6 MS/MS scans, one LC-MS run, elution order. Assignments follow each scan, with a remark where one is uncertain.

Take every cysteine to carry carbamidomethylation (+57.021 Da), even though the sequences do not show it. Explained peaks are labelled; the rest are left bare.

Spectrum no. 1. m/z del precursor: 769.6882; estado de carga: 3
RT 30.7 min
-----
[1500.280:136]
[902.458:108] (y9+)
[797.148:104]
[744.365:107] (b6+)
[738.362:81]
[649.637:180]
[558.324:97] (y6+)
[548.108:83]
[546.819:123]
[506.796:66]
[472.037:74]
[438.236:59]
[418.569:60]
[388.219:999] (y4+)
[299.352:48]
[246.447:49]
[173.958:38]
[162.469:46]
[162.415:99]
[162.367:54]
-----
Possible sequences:
#1 NKECLVSSSGNDNTENGLPGSK 60%

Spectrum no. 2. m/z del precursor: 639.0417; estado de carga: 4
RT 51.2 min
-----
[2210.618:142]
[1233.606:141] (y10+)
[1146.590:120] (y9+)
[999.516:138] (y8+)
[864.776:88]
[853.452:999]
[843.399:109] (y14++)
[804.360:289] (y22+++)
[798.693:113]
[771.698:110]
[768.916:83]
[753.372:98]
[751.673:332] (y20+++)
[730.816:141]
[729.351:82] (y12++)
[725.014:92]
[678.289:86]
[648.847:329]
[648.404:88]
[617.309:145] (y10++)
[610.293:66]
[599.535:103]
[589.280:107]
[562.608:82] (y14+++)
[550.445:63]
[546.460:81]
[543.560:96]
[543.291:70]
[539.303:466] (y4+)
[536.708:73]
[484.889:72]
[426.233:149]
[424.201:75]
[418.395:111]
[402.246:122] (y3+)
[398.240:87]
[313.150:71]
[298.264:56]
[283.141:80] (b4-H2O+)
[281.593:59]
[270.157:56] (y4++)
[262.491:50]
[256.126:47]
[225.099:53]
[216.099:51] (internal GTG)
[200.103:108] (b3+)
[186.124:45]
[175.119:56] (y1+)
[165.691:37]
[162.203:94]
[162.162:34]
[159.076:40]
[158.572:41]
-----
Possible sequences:
#1 AAGTGGGKTS[Phospho]PMSHSFANFQHLNR 70%
#2 AAGT[Phospho]GGGKTSPMSHSFANFQHLNR 10%
#3 AAGTGGGKT[Phospho]SPMSHSFANFQHLNR 10%
The fragments leave the site open.
Protein: LOW QUALITY PROTEIN: WD repeat-containing protein 47-like (LOC113114195, A0A6P6QTI6)
Location: 331-354

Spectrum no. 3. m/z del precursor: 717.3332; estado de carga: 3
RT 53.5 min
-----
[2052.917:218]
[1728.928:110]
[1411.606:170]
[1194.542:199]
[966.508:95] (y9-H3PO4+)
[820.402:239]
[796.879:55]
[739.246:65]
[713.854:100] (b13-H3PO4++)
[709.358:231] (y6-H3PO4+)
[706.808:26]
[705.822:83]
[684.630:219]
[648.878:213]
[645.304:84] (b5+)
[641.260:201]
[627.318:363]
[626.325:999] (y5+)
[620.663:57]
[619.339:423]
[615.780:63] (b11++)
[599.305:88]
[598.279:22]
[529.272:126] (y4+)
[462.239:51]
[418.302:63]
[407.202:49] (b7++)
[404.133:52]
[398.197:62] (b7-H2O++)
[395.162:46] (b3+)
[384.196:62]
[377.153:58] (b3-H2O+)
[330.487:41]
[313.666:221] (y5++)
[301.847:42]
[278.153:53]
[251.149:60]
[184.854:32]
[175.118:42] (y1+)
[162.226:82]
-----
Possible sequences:
#1 EQHIHPALCGSLT[Phospho]PPQER 95%
Error: +0.1 ppm

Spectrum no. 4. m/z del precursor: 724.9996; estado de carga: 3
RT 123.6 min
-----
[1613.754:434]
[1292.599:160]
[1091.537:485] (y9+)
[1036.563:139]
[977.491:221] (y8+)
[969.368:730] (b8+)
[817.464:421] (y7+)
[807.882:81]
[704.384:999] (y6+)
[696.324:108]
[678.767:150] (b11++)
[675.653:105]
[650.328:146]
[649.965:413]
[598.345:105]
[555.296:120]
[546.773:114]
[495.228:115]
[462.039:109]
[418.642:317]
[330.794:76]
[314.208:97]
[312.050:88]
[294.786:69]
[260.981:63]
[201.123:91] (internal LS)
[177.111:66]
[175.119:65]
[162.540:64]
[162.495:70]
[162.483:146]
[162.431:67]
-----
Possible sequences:
#1 S[Phospho]RTLDNSDLNCLSEDLLK 70%
#2 SRT[Phospho]LDNSDLNCLSEDLLK 15%
The fragments leave the site open.

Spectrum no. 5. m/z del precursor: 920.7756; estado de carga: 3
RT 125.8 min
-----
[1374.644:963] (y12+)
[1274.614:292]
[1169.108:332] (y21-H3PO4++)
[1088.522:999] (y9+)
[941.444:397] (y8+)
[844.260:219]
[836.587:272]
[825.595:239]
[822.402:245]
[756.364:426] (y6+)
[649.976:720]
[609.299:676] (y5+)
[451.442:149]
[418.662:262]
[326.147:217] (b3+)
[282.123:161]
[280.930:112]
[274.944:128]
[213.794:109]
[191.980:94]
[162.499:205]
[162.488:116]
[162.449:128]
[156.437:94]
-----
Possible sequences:
#1 STHPLLNKS[Phospho]QSLTNAFNAFGETFR 55%
#2 STHPLLNKSQS[Phospho]LTNAFNAFGETFR 25%
#3 STHPLLNKSQSLT[Phospho]NAFNAFGETFR 5%
The fragments leave the site open.
Protein: Synapsin-1 (LOC113068125, A0A6P6MJE6)
Location: 655-678

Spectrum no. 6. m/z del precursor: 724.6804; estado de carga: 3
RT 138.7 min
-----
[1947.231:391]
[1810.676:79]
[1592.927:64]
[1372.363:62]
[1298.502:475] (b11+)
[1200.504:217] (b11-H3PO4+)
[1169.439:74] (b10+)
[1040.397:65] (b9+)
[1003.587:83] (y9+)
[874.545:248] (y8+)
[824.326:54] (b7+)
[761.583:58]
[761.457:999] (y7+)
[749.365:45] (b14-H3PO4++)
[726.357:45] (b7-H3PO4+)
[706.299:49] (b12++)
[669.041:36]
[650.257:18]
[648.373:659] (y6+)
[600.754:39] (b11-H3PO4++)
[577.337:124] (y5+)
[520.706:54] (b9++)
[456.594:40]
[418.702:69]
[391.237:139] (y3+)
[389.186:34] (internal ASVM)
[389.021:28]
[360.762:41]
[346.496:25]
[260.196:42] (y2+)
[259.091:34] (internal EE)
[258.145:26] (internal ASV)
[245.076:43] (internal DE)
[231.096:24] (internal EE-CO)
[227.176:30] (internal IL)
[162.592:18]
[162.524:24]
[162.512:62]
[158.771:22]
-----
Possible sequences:
#1 S[Phospho]NSGRELTDEEILASVMIK 70%
#2 SNS[Phospho]GRELTDEEILASVMIK 30%
The fragments leave the site open.
Protein: WD repeat-containing protein 44 (LOC113076767, A0A6P6N7Q6)
Location: 332-350

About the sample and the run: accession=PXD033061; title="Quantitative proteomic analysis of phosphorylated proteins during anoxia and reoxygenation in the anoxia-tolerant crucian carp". Taxonomy: Carassius carassius. The study asks how protein phosphorylation in the brain and liver of the anoxia-tolerant crucian carp changes during anoxia and reoxygenation. Fish were kept 5 days in normoxia, 5 days in anoxia, or 5 days in anoxia followed by 1 day of reoxygenation, and phosphopeptides were quantified label-free. This deposit holds only brain runs. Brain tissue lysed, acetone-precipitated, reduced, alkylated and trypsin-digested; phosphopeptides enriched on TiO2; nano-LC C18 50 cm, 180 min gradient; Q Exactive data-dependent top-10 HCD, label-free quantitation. Experimental condition: material: brain; extract: phosphopeptides (TiO2 enrichment). The proteins underwent trypsin digestion. Recorded on Q Exactive.